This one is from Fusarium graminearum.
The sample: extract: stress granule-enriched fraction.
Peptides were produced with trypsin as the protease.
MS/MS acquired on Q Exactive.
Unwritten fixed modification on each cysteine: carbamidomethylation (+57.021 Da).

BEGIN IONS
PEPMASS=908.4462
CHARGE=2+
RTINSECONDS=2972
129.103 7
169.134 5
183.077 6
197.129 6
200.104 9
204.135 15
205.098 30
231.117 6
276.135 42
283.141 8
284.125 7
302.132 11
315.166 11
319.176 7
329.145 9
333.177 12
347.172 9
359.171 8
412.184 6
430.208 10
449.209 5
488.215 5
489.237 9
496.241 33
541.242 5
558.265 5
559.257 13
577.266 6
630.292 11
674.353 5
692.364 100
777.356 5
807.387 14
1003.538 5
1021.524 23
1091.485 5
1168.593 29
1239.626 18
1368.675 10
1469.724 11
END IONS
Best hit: FGAATEAFITDPVYEGK
Match probability: 0.99
Molecular formula: C84H122N18O27; Monoisotopic mass: 1814.8727 Da; Precursor mass error: +2.8 ppm; Explained intensity: 84%; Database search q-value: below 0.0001; Protein match: Tryptophan synthase beta chain-like PALP domain-containing protein (FUG_LOCUS89292, A0A4U9ET76); Position in protein: 294-310; Protein's organism: Gibberella zeae; Observed mass: 1814.878 Da; Stretches of unproven order: F1-G2, I9-T10, P12-V13, G16-K17
Ions assigned:
204.135 → y2
333.177 → y3
496.241 → y4
692.364 → y6
807.387 → y7
1021.524 → y9
1168.593 → y10
1239.626 → y11
1368.675 → y12
1469.724 → y13
205.098 → b2
276.135 → b3
347.172 → b4
577.266 → b6
129.103 → y1-18
315.166 → y3-18
674.353 → y6-18
430.208 → b5-18
559.257 → b6-18
630.292 → b7-18
777.356 → b8-18
319.176 → a4
169.134 → int(PV-28)
197.129 → int(PV)
200.104 → int(GAA)
489.237 → int(PVYE)